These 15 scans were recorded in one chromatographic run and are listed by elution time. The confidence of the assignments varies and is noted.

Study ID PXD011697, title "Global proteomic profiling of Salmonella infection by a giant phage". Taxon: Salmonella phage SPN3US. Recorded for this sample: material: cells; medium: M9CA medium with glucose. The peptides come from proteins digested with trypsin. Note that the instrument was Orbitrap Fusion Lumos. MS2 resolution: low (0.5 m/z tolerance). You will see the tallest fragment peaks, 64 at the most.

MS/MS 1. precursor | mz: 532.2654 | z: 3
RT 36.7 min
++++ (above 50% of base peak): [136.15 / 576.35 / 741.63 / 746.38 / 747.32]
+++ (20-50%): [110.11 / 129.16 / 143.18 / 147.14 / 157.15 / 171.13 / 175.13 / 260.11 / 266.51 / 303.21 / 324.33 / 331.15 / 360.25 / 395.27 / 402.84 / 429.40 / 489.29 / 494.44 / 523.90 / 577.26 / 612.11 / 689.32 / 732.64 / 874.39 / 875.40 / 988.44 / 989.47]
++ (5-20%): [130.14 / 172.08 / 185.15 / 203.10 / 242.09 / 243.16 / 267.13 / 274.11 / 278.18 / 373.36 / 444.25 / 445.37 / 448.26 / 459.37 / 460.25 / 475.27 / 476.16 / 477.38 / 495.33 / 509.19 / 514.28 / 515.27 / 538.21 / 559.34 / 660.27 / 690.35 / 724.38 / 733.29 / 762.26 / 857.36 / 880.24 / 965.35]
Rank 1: IGSDAYNQGLSEK[+57.0215]R [75%] / another sequence or form [25%]
Measured neutral mass: 1593.774 Da
Marked peaks:
ion	m/z
immonium Y	136.15
a(2)	143.18
b(2)	171.13
y(1)	175.13
y(2)	360.25
b(5)	444.25
y(3)	489.29
y(4)	576.35
y(4) isotope	577.26
y(10)++	612.11
y(5)	689.32
y(13)++	741.63
y(6)	746.38
y(7)	874.39
y(8)	988.44

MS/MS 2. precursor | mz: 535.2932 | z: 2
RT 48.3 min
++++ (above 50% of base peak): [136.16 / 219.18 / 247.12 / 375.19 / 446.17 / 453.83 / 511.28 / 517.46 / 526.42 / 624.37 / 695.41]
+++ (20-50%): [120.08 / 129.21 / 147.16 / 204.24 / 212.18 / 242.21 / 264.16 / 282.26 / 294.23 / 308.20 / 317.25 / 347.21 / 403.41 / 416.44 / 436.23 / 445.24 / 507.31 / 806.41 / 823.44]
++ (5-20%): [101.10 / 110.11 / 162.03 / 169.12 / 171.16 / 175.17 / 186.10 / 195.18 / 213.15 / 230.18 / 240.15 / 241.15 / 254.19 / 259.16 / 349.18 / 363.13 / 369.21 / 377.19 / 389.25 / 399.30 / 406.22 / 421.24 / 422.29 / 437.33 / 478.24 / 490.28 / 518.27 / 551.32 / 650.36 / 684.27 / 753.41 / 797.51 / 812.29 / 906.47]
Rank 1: [+26.0157]-YGQAIGHLGK [45%] / [+26.0157]-YGQAIGHIGK [45%] / another sequence or form [10%]
The I/L forms fit the peaks equally well.
Measured neutral mass: 1068.572 Da
Marked peaks for the first candidate:
ion	m/z
immonium H	110.11
immonium Y	136.16
y(1)	147.16
a(1)	162.03
y(2)-H2O	186.10
y(2)	204.24
a(2)	219.18
b(2)	247.12
y(3)	317.25
a(3)	347.21
b(3)	375.19
y(4)-H2O	436.23
y(4)-H2O isotope	437.33
b(4)	446.17
y(5)	511.28
precursor-H2O++	526.42
y(6)	624.37
y(7)	695.41
b(7)	753.41
y(8)-NH3	806.41
y(8)	823.44
b(9)-NH3	906.47

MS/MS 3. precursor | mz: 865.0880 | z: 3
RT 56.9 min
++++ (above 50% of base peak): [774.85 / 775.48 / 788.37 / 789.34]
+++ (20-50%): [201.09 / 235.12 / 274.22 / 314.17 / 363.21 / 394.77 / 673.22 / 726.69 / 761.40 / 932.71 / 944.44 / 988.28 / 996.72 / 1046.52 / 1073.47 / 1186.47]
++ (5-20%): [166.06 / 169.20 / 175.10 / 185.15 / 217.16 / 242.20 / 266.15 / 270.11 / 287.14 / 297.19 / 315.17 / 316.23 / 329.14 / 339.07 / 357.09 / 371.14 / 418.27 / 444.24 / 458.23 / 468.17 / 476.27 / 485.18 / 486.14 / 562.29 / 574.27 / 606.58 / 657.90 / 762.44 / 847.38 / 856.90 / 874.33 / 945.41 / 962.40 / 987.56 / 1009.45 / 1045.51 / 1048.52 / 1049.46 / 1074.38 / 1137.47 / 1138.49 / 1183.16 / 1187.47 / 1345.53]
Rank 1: NN[+0.9840]GSEVQSLDPHKIEGVPESNVSR [85%] / another sequence or form [15%]
Chemical formula: C107H173N33O42; Calculated mass: 2592.2416 Da; Error: +0.2 ppm; Measured neutral mass: 2592.242 Da; Residues whose order the peaks leave open: N1-G3, S4-E5, S8-D10, P18-E19, S20-S23
Marked peaks:
ion	m/z
y(1)	175.10
b(3)-NH3	270.11
b(3)	287.14
b(4)-NH3	357.09
y(7)++	394.77
y(8)++	444.24
y(4)-NH3	458.23
b(5)-NH3	486.14
y(5)	562.29
y(12)++	657.90
y(13)++	726.69
y(14)++	774.85
y(7)	788.37
y(7) isotope	789.34
y(17)++	932.71
y(9)	944.44
y(9) isotope	945.41
y(18)-H2O++	987.56
y(18)++	996.72
b(10)	1045.51
y(19)++	1046.52
y(10)	1073.47
y(10) isotope	1074.38
y(11)	1186.47
y(11) isotope	1187.47

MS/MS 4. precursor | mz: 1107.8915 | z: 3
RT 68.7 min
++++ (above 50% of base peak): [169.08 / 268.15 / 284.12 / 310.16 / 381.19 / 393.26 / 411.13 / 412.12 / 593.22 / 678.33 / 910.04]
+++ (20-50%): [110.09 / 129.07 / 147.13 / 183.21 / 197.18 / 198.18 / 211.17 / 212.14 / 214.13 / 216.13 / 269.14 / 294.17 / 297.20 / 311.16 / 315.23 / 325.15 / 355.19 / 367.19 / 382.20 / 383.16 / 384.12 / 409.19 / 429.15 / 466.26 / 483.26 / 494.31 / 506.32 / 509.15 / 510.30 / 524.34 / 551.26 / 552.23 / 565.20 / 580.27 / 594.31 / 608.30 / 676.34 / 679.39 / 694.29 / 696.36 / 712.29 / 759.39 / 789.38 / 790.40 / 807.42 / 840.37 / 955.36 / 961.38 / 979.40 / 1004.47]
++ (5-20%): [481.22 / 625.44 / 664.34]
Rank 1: QSVNPVAPGEPIVTLPGNTTTYEDKTTEAYK selected as M+1 [90%]
Chemical formula: C146H230N36O52; Calculated mass: 3319.6460 Da; Measured neutral mass: 3320.653 Da (M+1 peak); Residues whose order the peaks leave open: Q1-S2, P5-V6, P8-E10, P11-L15, P16-E23
Marked peaks:
ion	m/z
y(1)-H2O	129.07
y(1)	147.13
b(2)-H2O	198.18
b(2)	216.13
y(2)	310.16
b(3)	315.23
y(3)	381.19
b(4)	429.15
b(5)-NH3	509.15
y(4)	510.30
b(6)-NH3	608.30
b(6)	625.44
b(7)-H2O or y(18)+++	678.33
b(7)	696.36
y(6)	712.29
y(7)	840.37
y(16)++	910.04
y(8)	955.36
b(10)-H2O	961.38
b(10)	979.40

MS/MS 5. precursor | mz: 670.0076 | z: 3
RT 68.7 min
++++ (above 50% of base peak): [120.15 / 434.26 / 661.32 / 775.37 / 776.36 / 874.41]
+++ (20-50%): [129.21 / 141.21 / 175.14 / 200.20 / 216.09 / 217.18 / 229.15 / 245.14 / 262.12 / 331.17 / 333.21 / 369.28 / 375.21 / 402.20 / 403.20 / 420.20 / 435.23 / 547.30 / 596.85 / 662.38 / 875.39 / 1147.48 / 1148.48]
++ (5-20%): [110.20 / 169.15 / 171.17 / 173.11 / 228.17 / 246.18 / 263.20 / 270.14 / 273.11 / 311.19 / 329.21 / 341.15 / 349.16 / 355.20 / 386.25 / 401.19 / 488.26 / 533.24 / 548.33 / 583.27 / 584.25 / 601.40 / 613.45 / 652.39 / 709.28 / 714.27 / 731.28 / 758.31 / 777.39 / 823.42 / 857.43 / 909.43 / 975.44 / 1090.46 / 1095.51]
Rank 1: FNSAITNLGN[+0.9840]TVNNLTSAR [75%] / FNSAITN[+0.9840]LGNTVNNLTSAR [5%] / FNSAITNLGNTVNN[+0.9840]LTSAR [5%] / another sequence or form [15%]
The site of the modification is ambiguous.
Measured neutral mass: 2007.001 Da
Marked peaks for the first candidate:
ion	m/z
immonium F	120.15
y(1)	175.14
y(2)-H2O	228.17
y(2)-NH3	229.15
y(2)	246.18
b(2)	262.12
b(3)-H2O or y(6)++	331.17
y(3)	333.21
b(3)	349.16
b(4)-H2O	402.20
b(4)	420.20
y(4)	434.26
y(4) isotope	435.23
y(9)++	488.26
b(5)	533.24
y(5)	547.30
y(5) isotope	548.33
y(6)	661.32
y(6) isotope	662.38
b(7)-NH3 or b(14)++	731.28
y(7)	775.37
y(8)-NH3	857.43
y(8)	874.41
y(8) isotope	875.39
y(9)	975.44
y(10)	1090.46
y(11)	1147.48
y(11) isotope	1148.48

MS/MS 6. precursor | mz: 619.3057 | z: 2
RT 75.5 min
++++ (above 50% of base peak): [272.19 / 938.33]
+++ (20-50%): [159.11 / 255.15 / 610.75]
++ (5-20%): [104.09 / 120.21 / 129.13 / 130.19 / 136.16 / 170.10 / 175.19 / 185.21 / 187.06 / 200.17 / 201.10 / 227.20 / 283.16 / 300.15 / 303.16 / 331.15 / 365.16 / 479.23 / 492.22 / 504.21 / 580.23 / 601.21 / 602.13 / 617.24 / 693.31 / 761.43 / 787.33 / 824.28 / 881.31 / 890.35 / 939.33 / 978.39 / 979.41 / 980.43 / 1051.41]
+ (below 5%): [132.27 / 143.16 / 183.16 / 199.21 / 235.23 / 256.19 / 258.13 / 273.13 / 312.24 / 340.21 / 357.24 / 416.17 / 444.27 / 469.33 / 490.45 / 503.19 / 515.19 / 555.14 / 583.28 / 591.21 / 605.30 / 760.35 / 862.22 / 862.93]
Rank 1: WLGGMLTNW[+31.9898]K [90%]
Chemical formula: C57H84N14O15S; Calculated mass: 1236.5961 Da; Error: +0.6 ppm; Measured neutral mass: 1236.597 Da; Residues whose order the peaks leave open: W9-K10
Marked peaks:
ion	m/z
immonium M	104.09
y(1)-H2O	129.13
a(2)	272.19
b(2)	300.15
b(3)	357.24
y(2)	365.16
y(3)	479.23
y(4)	580.23
y(5)	693.31
y(6)	824.28
y(7)	881.31
y(8)	938.33
y(8) isotope	939.33
y(9)	1051.41

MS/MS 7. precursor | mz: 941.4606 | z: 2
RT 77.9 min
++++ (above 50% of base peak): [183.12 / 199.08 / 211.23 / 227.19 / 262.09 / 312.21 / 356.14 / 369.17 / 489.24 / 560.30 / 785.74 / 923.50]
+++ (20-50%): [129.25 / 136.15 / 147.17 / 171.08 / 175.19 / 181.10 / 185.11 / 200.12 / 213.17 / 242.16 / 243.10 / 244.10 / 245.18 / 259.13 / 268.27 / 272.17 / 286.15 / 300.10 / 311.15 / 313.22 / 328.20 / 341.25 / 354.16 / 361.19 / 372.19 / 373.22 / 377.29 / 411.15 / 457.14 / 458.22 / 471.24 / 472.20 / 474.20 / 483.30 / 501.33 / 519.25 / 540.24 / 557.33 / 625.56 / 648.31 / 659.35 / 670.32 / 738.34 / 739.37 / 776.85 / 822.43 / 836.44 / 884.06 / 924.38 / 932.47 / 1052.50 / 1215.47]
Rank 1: LPTPEEYQ[+0.9840]TYVAQVDK [98%]
Chemical formula: C85H128N18O30; Calculated mass: 1880.9044 Da; Error: +1.2 ppm; Measured neutral mass: 1880.907 Da; Residues whose order the peaks leave open: L1-P2, P4-E6
Marked peaks:
ion	m/z
immonium Y	136.15
y(1)	147.17
a(2)	183.12
b(2)	211.23
y(2)	262.09
b(3)	312.21
y(3)	361.19
y(4)	489.24
y(5)	560.30
y(6)	659.35
y(13)-H2O++	776.85
y(7)	822.43
y(14)++	836.44
y(8)	923.50
y(8) isotope	924.38
precursor-H2O++	932.47
y(9)	1052.50
y(10)	1215.47

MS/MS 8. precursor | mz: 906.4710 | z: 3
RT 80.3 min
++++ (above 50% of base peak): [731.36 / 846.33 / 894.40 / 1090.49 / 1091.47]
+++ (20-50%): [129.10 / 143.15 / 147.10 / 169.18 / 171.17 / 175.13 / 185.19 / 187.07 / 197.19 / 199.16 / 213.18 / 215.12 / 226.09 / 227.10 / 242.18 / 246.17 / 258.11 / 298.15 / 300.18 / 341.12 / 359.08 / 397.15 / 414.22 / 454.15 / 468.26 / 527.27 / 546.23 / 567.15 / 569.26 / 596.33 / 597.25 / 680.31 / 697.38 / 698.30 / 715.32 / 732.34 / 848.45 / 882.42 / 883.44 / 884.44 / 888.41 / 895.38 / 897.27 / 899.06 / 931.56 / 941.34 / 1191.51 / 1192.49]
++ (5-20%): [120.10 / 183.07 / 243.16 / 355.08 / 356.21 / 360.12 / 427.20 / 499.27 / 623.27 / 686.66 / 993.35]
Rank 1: LQGDLSTPELQETLTPVYPTTEGVK selected as M+1 [99%]
Chemical formula: C120H194N28O43; Calculated mass: 2715.3855 Da; Measured neutral mass: 2716.391 Da (M+1 peak); Residues whose order the peaks leave open: L1-Q2, G3-L5, S6-T7, P8-E9, L10-L14, P16-V17, P19-G23
Marked peaks:
ion	m/z
y(1)-H2O	129.10
y(1)	147.10
b(2)	242.18
y(2)	246.17
b(4)-NH3	397.15
b(4) or y(4)-H2O	414.22
a(5)	499.27
b(5)	527.27
y(11)++ or b(6)-H2O	596.33
b(7)-H2O	697.38
b(7)-NH3 or b(13)-H2O++	698.30
b(7)	715.32
y(7)	731.36
y(7) isotope	732.34
y(16)++	888.41
y(8)	894.40
y(8) isotope	895.38
b(9)	941.34
y(9) or b(18)++	993.35
y(10)	1090.49
y(10) isotope	1091.47
y(11)	1191.51

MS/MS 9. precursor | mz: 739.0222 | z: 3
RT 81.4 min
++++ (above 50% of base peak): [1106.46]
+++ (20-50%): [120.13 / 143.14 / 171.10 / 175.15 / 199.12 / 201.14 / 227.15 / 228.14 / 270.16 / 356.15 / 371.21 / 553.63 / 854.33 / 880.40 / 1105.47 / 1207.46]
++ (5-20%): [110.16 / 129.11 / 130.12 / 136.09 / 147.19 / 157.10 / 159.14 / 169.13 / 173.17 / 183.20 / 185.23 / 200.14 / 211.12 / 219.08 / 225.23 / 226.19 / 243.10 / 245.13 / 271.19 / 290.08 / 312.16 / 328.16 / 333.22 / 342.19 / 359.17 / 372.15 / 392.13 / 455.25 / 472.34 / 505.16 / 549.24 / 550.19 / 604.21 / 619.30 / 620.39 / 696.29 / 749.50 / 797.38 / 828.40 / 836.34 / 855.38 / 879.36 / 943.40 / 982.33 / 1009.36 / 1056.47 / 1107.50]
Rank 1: INQVIFDELC[+57.0215]QGTFTDASR selected as M+1 [99%]
Chemical formula: C95H148N26O33S; Calculated mass: 2213.0423 Da; Measured neutral mass: 2214.045 Da (M+1 peak); Residues whose order the peaks leave open: I1-Q3, I5-C10, T15-D16, A17-S18
Marked peaks:
ion	m/z
immonium F	120.13
y(1)-H2O	157.10
y(1)	175.15
b(2)-NH3	211.12
y(2)-NH3	245.13
a(3)	328.16
y(3)	333.22
b(3)	356.15
b(4)	455.25
y(5)	549.24
y(6)	696.29
y(7)	797.38
y(8)-H2O	836.34
y(8)	854.33
y(8) isotope	855.38
y(15)++	880.40
y(9)	982.33

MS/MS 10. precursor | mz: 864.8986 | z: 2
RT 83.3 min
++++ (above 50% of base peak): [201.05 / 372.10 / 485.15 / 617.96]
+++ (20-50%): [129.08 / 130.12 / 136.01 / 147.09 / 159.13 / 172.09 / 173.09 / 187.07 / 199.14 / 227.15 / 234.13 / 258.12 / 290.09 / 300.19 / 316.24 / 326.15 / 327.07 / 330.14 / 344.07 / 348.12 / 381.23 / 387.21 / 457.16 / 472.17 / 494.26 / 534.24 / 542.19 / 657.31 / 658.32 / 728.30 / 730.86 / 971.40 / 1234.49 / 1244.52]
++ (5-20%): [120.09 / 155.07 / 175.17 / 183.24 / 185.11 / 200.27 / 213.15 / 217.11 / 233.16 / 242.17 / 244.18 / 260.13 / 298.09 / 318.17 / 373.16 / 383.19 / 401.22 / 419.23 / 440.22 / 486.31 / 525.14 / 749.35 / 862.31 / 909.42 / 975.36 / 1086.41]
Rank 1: C[+39.9949]GGNLGTDGSVAYLFSK [70%] / another sequence or form [30%]
Measured neutral mass: 1727.783 Da
Marked peaks:
ion	m/z
immonium F	120.09
y(1)-H2O	129.08
immonium Y	136.01
y(1)	147.09
a(2)	173.09
b(2)	201.05
y(2)-NH3	217.11
y(2)	234.13
b(3)	258.12
a(4)	344.07
b(4)	372.10
b(4) isotope	373.16
y(3)	381.23
a(5)	457.16
b(5)	485.15
b(5) isotope	486.31
y(4)	494.26
b(6)-NH3	525.14
b(6)	542.19
y(5)	657.31
y(6)	728.30
y(9)	971.40
y(10)	1086.41
y(12)	1244.52

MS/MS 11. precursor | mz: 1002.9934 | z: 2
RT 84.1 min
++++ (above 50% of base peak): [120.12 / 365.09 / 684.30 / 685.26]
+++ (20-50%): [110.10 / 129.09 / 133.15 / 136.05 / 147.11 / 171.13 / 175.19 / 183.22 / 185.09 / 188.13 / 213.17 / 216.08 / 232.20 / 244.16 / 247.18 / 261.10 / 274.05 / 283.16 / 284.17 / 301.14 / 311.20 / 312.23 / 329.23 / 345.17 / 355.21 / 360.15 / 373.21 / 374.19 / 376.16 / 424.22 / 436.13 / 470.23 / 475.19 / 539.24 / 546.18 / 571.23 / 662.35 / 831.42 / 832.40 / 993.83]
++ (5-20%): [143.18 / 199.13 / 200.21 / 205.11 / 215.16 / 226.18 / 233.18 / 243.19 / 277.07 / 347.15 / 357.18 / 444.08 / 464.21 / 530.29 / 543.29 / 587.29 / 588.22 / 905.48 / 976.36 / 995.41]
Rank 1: M[+15.9949]GC[+57.0215]VSFAQLYFPGGVINK selected as M+1 [99%]
Chemical formula: C91H138N22O25S2; Calculated mass: 2002.9645 Da; Measured neutral mass: 2003.972 Da (M+1 peak); Residues whose order the peaks leave open: M1-G2, S5-Y10, G14-V15
Marked peaks:
ion	m/z
immonium F	120.12
y(1)-H2O	129.09
immonium Y	136.05
y(1)	147.11
b(2)	205.11
y(2)-H2O	243.19
y(2)	261.10
y(3)-NH3	357.18
b(3)	365.09
y(3)	374.19
a(4)	436.13
b(4)	464.21
y(5)	530.29
y(6)	587.29
y(7)	684.30
y(8)	831.42

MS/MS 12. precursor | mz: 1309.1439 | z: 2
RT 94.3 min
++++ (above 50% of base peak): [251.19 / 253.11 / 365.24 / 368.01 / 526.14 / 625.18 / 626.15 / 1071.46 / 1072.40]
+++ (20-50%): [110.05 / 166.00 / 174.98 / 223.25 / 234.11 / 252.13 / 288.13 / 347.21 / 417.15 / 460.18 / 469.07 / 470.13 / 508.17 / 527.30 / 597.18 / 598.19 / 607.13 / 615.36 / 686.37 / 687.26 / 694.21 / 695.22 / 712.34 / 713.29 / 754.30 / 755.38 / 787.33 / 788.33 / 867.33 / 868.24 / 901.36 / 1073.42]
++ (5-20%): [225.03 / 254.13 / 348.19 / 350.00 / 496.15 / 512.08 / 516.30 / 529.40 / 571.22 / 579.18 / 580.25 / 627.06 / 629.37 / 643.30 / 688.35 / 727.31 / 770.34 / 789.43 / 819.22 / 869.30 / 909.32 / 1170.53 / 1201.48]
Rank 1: not identified
Measured neutral mass: 2616.273 Da

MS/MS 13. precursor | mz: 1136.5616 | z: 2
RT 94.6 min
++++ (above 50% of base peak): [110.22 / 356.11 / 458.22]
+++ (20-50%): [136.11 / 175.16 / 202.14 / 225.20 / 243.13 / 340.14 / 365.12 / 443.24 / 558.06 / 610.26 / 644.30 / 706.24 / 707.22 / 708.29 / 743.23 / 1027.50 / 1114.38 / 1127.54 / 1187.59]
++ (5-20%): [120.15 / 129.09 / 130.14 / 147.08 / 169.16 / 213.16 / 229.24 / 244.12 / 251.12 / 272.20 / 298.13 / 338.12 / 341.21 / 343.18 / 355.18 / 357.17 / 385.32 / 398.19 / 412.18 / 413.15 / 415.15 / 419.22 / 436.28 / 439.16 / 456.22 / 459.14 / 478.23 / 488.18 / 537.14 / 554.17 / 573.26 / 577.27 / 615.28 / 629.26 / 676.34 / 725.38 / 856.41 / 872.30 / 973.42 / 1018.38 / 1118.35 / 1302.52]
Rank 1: FAHSN[+0.9840]GQLNDTLTEVADGLLR [95%]
Chemical formula: C97H154N28O35; Calculated mass: 2271.1131 Da; Error: -2.0 ppm; Measured neutral mass: 2271.109 Da; Residues whose order the peaks leave open: F1-A2, T11-L12, E14-V15, G18-L20
Marked peaks:
ion	m/z
y(1)	175.16
b(3)-H2O	338.12
b(3)	356.11
b(3) isotope	357.17
a(4)	415.15
b(4)	443.24
y(4)	458.22
y(4) isotope	459.14
b(5)	558.06
y(5)	573.26
b(6)	615.28
y(6)	644.30
y(7)-H2O	725.38
b(7)	743.23
b(8)	856.41
y(8)	872.30
y(9)	973.42
y(19)++	1027.50
precursor-H2O++	1127.54
y(11)	1187.59
y(12)	1302.52

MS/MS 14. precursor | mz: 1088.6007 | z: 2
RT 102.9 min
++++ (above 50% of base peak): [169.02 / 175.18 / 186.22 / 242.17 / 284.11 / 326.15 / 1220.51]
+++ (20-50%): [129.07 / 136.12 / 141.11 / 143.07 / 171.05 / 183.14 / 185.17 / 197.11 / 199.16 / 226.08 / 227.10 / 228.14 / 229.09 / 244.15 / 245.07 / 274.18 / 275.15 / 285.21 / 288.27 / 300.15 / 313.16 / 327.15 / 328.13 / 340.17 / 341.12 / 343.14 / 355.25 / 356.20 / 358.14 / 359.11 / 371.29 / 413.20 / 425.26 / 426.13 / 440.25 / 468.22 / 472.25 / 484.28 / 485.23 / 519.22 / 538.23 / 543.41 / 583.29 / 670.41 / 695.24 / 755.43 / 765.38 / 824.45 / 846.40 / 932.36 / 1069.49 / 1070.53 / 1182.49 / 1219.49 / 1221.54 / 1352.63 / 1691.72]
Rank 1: AAVENPELGLINNW[+3.9949]LLHIR [80%] / another sequence or form [20%]
Measured neutral mass: 2175.187 Da
Marked peaks:
ion	m/z
b(2)	143.07
y(1)	175.18
b(3)	242.17
y(2)	288.27
a(4)	343.14
b(4)	371.29
y(3)	425.26
b(5)-NH3	468.22
b(5)	485.23
y(4)	538.23
b(8)	824.45
y(14)++	846.40
y(8)	1069.49
y(8) isotope	1070.53
y(9)	1182.49
y(11)	1352.63
y(14)	1691.72

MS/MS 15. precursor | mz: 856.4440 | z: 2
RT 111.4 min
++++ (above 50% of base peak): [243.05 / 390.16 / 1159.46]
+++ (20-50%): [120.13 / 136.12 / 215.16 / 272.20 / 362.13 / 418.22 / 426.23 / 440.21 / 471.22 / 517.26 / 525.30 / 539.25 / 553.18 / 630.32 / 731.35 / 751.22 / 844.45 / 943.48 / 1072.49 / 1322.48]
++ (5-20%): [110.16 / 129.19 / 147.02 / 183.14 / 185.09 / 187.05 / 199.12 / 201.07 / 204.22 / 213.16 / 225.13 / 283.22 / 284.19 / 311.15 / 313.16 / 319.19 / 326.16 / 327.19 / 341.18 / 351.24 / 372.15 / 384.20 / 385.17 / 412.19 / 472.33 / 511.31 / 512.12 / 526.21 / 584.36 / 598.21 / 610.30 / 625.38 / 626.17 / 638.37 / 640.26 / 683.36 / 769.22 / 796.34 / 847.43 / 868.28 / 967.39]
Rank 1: [+42.0106]-AEFYSEVLTLVVDGK [55%] / [+42.0106]-AEFYSEVLTIVVDGK [25%] / another sequence or form [20%]
The I/L forms fit the peaks equally well.
Measured neutral mass: 1710.873 Da
Marked peaks for the first candidate:
ion	m/z
immonium F	120.13
immonium Y	136.12
y(1)	147.02
y(2)-NH3	187.05
y(2)	204.22
a(2)	215.16
b(2)-H2O	225.13
b(2)	243.05
y(3)	319.19
a(3)	362.13
b(3)-H2O	372.15
b(3)	390.16
y(4)	418.22
y(5)	517.26
b(4)	553.18
y(6)	630.32
b(5)	640.26
y(7)	731.35
b(6)-H2O	751.22
b(6)	769.22
y(8)	844.45
precursor-H2O++	847.43
b(7)	868.28
y(9)	943.48
y(10)	1072.49
y(11)	1159.46